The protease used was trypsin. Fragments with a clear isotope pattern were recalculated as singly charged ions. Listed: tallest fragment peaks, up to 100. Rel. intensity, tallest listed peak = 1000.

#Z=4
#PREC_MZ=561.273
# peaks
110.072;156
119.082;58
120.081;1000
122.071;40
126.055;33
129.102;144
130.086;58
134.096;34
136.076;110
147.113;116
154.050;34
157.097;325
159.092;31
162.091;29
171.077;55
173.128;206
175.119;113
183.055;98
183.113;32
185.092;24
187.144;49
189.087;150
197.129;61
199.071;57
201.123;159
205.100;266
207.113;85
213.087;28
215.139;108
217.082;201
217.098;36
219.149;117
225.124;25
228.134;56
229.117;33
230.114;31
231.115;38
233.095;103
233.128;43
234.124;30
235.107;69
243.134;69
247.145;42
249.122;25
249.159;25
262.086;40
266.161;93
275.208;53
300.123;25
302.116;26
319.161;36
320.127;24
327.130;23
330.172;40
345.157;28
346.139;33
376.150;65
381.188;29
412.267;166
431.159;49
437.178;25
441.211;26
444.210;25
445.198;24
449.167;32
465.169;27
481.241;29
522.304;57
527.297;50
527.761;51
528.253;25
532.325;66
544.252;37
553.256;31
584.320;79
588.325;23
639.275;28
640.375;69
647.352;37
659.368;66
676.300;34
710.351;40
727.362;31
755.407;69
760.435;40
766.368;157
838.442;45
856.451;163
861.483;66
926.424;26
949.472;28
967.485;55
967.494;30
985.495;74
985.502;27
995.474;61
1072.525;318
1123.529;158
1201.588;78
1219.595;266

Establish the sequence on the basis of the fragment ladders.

Precursor m/z = 561.273, charge = 4+, neutral mass = 2241.063 Da.

Series: y; read from: C-terminus; start: water plus a proton (19.018):
y1 147.113: +128.095 = K
y2 275.208: +128.095 = K
y3 412.267: +137.059 = H
y4 527.297: +115.030 = D
y5 640.375: +113.078 = L/I
y6 755.407: +115.032 = D
y7 856.451: +101.044 = T
y8 985.495: +129.044 = E
y9 1072.525: +87.030 = S
y10 1219.595: +147.070 = F
From the last y ion up to MH+: 1022.48 = a gap that this step does not resolve

b series, read from the N-terminus, beginning at a proton (1.007):
b2 233.095: +232.088 = possibly M + T (order not shown)
b3 320.127: +87.032 = S
b4 449.167: +129.040 = E
b6 676.300: +227.133 = possibly A + R, or L/I + N, or Q + V (order not shown)

From b 676.300, y 1219.595 and the neutral mass: 347.18 = a gap that this step does not resolve

So far the sequence reads {232.088}SE{227.133}{347.18}FSETDLDHKK, with masses in place of the unread parts. Any L could be I.

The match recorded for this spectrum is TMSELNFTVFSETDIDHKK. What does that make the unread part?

232.088 = TM (calculated 232.088)
227.133 = LN (calculated 227.127)
347.18 = FTV (calculated 347.185)
The whole peptide comes to 2241.062 Da, against 2241.063 measured.

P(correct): 99%
Matched peaks:
147.113 y1+
275.208 y2+
412.267 y3+
527.297 y4+
640.375 y5+
755.407 y6+
856.451 y7+
985.495 y8+
1072.525 y9+
1219.595 y10+
233.095 b2+
320.127 b3+
449.167 b4+
676.300 b6+
129.102 y1-H2O+
130.086 y1-NH3+
838.442 y7-H2O+
967.485 y8-H2O+
527.761 y9-H2O++
528.253 y9-NH3++
1201.588 y10-H2O+
302.116 b3-H2O+
431.159 b4-H2O+
205.100 a2+
173.128 int(TV-CO)
183.113 int(TV-H2O)
189.087 int(SE-CO)
199.071 int(SE-H2O)
201.123 int(TV)
207.113 int(FS-CO)
215.139 int(EL-CO)
217.082 int(SE)
217.098 int(FS-H2O)
219.149 int(VF-CO)
225.124 int(EL-H2O)
228.134 int(LN)
229.117 int(DI)
231.115 int(FT-H2O)
235.107 int(FS)
243.134 int(EL)
247.145 int(VF)
249.122 int(FT)
266.161 int(HK)
381.188 int(DHK)
444.210 int(SELN)
110.072 immonium H
120.081 immonium F